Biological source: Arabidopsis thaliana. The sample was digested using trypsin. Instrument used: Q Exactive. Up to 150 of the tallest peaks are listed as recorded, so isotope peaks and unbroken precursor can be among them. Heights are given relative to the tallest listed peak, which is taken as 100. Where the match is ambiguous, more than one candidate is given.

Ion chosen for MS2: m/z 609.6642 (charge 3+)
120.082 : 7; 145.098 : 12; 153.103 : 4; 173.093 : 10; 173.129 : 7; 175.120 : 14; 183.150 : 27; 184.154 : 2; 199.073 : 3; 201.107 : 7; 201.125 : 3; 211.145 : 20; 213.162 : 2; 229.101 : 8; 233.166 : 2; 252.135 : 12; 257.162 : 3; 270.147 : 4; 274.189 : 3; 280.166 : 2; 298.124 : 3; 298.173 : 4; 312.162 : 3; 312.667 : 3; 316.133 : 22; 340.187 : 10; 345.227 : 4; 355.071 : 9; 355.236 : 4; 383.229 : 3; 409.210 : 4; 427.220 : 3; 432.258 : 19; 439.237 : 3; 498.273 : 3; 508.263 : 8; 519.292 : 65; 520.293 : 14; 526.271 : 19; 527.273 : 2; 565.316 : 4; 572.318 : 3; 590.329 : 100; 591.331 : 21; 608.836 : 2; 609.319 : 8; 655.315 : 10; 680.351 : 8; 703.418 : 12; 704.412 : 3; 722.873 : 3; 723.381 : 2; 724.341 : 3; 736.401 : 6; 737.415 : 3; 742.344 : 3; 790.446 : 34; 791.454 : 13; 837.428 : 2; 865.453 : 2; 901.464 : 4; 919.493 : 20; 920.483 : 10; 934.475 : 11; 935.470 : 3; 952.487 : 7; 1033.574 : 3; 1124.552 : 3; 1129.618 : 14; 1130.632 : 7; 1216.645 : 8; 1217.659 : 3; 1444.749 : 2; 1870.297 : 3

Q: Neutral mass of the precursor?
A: By the relation M = (m/z − 1.00728) × 3, M is 1825.971 Da.

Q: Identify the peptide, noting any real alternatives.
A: ATPLPMSPLESLASSAVR, 0.99

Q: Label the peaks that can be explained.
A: 175.120 y1; 274.189 y2; 345.227 y3; 432.258 y4; 519.292 y5; 590.329 y6; 703.418 y7; 790.446 y8; 919.493 y9; 1129.618 y11; 565.316 y11^2+; 1216.645 y12; 1444.749 y14; 722.873 y14^2+; 173.093 b2; 270.147 b3; 383.229 b4; 257.162 y2-NH3; 572.318 y6-H2O; 901.464 y9-H2O; 252.135 b3-H2O; 680.351 b7-H2O; 145.098 a2; 355.236 a4; 173.129 internal SL-CO; 183.150 internal PL-CO; 201.107 internal PM-CO; 201.125 internal SL; 211.145 internal PL; 229.101 internal PM; 298.124 internal PMS-H2O; 316.133 internal PMS; 340.187 internal PLE; 427.220 internal SPLE; 439.237 internal PLPM; 526.271 internal PLPMS; 655.315 internal PMSPLE; 184.154 internal PL-CO isotope; 520.293 y5 isotope; 527.273 internal PLPMS isotope; 591.331 y6 isotope; 723.381 y14^2+ isotope; 791.454 y8 isotope; 1217.659 y12 isotope

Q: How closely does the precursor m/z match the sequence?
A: The error is +5.5 ppm relative to the theoretical m/z of 609.6609.

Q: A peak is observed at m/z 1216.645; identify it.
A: Identity of m/z 1216.645: y12 - the last 12 residues (SPLESLASSAVR), charge 1+.

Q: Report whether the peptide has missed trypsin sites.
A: Missed sites: 0.